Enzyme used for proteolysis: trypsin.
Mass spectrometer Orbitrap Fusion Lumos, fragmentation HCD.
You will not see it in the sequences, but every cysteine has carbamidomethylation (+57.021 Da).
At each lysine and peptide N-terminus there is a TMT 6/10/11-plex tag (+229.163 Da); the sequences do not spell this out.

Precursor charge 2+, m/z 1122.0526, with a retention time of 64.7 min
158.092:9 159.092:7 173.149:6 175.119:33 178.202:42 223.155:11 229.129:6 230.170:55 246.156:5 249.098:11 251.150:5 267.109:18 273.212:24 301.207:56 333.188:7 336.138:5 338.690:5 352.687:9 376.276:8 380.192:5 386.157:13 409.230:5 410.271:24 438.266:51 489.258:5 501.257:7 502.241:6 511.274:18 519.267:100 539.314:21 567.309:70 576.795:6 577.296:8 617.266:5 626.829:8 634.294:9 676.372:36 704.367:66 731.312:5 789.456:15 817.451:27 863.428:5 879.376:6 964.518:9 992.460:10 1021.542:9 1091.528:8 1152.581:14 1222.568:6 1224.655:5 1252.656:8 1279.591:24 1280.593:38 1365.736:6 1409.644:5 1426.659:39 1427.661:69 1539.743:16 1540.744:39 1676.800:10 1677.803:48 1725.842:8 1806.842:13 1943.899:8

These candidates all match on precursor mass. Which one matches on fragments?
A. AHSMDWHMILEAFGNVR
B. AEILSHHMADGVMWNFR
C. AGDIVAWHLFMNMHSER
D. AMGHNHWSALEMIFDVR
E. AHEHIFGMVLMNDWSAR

AHEHIFGMVLMNDWSAR, choice E. Matched ions (b and y): 3 for A, 2 for B, 2 for C, 2 for D and 22 for E.

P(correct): 0.99
Interpreted peaks: y4 519.267 | b3 567.309 | b4 704.367 | b1 301.207 | whole tag 230.170 | b2 438.266 | y12 1426.659 | a4 676.372 | y1 175.119 | b5 817.451 | a1 273.212 | a2 410.271 | y11 1279.591 | a3 539.314 | int HE 267.109 | y13 1539.743 | a5 789.456 | b8 1152.581 | int HE-H2O 249.098 | int HI-CO 223.155 | y14 1676.800 | y8 992.460 | y5 634.294 | y1-NH3 158.092 | b7 1021.542 | b6 964.518 | y9 1091.528 | b8 2+ isotope 577.296 | y4-H2O 501.257 | W immonium 159.092 | y3 333.188 | b8 2+ 576.795 | y4-NH3 502.241 | y10 1222.568 | y2-NH3 229.129 | y7 879.376 | y12-NH3 1409.644 | y5-NH3 617.266 | int EHI 380.192 | int HI 251.150 | y6-NH3 731.312 | y2 246.156 | int FGM 336.138